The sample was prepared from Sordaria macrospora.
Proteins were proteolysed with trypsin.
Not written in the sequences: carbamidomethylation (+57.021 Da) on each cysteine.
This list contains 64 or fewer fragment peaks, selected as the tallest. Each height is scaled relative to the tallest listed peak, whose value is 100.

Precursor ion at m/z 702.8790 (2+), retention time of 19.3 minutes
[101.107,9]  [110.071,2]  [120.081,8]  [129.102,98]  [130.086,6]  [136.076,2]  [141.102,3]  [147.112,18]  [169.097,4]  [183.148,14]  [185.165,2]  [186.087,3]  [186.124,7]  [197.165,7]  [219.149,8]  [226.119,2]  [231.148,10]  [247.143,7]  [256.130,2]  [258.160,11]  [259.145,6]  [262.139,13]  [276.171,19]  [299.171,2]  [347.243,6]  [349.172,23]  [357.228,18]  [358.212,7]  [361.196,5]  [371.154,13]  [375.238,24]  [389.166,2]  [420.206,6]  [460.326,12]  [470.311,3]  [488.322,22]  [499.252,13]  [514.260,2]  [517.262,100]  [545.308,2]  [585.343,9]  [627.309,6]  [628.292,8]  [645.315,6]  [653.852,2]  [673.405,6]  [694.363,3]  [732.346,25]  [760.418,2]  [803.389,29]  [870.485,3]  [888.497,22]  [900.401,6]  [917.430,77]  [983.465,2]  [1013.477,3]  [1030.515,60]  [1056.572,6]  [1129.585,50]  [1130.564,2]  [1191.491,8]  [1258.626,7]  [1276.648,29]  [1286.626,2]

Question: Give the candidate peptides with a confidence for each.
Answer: KFVINASQPASDK
Match probability: 0.99

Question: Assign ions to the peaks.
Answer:
- y1+, 147.112
- y2+, 262.139
- y3+, 349.172
- y4+, 420.206
- y5+, 517.262
- y6+, 645.315
- y7+, 732.346
- y8+, 803.389
- y9+, 917.430
- y10+, 1030.515
- y11+, 1129.585
- y12+, 1276.648
- b2+, 276.171
- b3+, 375.238
- b4+, 488.322
- b6+, 673.405
- b8+, 888.497
- b10+, 1056.572
- b12+, 1258.626
- y1-H2O+, 129.102
- y1-NH3+, 130.086
- y5-H2O+, 499.252
- y6-H2O+, 627.309
- y6-NH3+, 628.292
- y9-NH3+, 900.401
- y10-NH3+, 1013.477
- b2-H2O+, 258.160
- b2-NH3+, 259.145
- b3-H2O+, 357.228
- b3-NH3+, 358.212
- b4-H2O+, 470.311
- b5-NH3+, 585.343
- b8-H2O+, 870.485
- a1+, 101.107
- a3+, 347.243
- a4+, 460.326
- p-NH3++, 694.363
- internal PA-CO, 141.102
- internal PA, 169.097
- internal NA, 186.087
- internal FV-CO, 219.149
- internal QP, 226.119
- internal FV, 247.143
- internal PAS, 256.130
- internal INA, 299.171
- internal PASD, 371.154
- imm(F), 120.081